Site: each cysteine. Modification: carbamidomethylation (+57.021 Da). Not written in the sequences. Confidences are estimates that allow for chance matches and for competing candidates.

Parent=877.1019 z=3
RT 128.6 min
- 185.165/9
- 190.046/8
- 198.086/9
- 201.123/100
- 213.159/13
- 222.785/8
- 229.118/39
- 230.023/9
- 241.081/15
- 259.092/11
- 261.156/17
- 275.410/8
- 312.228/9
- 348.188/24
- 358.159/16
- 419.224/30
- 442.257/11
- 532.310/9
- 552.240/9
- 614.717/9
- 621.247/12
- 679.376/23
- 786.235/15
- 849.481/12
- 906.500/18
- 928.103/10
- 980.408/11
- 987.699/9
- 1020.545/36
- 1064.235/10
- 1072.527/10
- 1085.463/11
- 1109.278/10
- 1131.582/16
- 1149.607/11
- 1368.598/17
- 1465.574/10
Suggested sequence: DLEEETGLHTGWIQNGGLFIASNK
Confidence in the match: 90%
PTMs: none | Calculated mass: 2628.2820 Da | Error: +0.7 ppm | Intensity explained: 64% | Bonds covered: 11 of 23 | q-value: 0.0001 | Protein's organism: Sparus aurata | Order not shown by the fragments: D1-L2, E4-W12, I13-Q14, G17-L18, N23-K24
Fragment assignments:
- 185.165/9 [none]
- 190.046/8 [none]
- 198.086/9 [none]
- 201.123/100 [a2]
- 213.159/13 [none]
- 222.785/8 [none]
- 229.118/39 [b2]
- 230.023/9 [none]
- 241.081/15 [int EE-H2O]
- 259.092/11 [int EE]
- 261.156/17 [y2]
- 275.410/8 [none]
- 312.228/9 [none]
- 348.188/24 [y3]
- 358.159/16 [b3]
- 419.224/30 [y4]
- 442.257/11 [none]
- 532.310/9 [y5]
- 552.240/9 [none]
- 614.717/9 [none]
- 621.247/12 [none]
- 679.376/23 [y6]
- 786.235/15 [none]
- 849.481/12 [y8]
- 906.500/18 [y9]
- 928.103/10 [none]
- 980.408/11 [none]
- 987.699/9 [none]
- 1020.545/36 [y10]
- 1064.235/10 [none]
- 1072.527/10 [none]
- 1085.463/11 [none]
- 1109.278/10 [none]
- 1131.582/16 [y11-NH3]
- 1149.607/11 [none]
- 1368.598/17 [b12]
- 1465.574/10 [none]

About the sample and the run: In terms of species, the sample is from Sparus aurata. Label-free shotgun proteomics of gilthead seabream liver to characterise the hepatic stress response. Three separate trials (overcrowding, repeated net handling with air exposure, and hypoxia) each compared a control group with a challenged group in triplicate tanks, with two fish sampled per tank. Conditions of this sample: material: liver; trial: overcrowding; time: 54 days. The protein sample was treated with trypsin for digestion. The measurements were made on Q Exactive.